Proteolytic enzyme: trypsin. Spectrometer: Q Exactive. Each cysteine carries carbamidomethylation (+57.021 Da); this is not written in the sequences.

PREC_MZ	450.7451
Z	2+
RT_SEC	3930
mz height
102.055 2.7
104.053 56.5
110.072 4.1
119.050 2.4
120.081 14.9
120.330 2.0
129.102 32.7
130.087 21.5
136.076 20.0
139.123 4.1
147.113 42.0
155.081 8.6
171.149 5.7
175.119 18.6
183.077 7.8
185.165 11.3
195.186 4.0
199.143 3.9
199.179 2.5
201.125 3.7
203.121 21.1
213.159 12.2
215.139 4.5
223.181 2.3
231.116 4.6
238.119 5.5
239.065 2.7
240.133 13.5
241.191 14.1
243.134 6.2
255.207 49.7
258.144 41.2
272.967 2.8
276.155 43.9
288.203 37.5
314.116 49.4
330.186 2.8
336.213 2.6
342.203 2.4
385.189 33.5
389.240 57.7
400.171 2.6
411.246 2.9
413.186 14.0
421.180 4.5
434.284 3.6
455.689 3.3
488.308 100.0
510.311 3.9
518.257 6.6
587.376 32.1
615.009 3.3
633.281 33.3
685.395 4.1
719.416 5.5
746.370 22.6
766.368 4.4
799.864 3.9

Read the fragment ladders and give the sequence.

Precursor: m/z 450.7451; charge: 2+; neutral mass: 899.476 Da.

Start at 19.018 (water plus a proton) and follow the y series from the C-terminus:
y1 147.113: +128.095 = K
y2 276.155: +129.042 = E
y3 389.240: +113.085 = L/I
y4 488.308: +99.068 = V
y5 587.376: +99.068 = V
Step from the last y ion to MH+: 313.11 = a gap, not read here

b-ion ladder, read starting at the N-terminus, from a single proton (1.007):
b ion 183.077: +182.070 = a gap, not read here
b ion 314.116: +131.039 = M
b ion 413.186: +99.070 = V

From these steps alone: <182.070>MVVLEK. Mass does not tell L from I, so L stands for either.

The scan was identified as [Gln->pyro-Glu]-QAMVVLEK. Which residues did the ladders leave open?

182.070: [Gln->pyro-Glu]-QA, 182.069 by calculation
The peptide's calculated mass is 899.479 Da.

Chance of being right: 99%
Assigned peaks:
147.113	y1+
276.155	y2+
389.240	y3+
488.308	y4+
587.376	y5+
183.077	b2+
314.116	b3+
413.186	b4+
129.102	y1-H2O+
130.087	y1-NH3+
258.144	y2-H2O+
155.081	a2+
385.189	a4+
171.149	VV-CO internal
185.165	VL-CO internal
199.143	VV internal
203.121	MV-CO internal
213.159	VL internal
215.139	LE-CO internal
231.116	MV internal
243.134	LE internal
330.186	MVV internal
342.203	VLE internal
102.055	E immonium
104.053	M immonium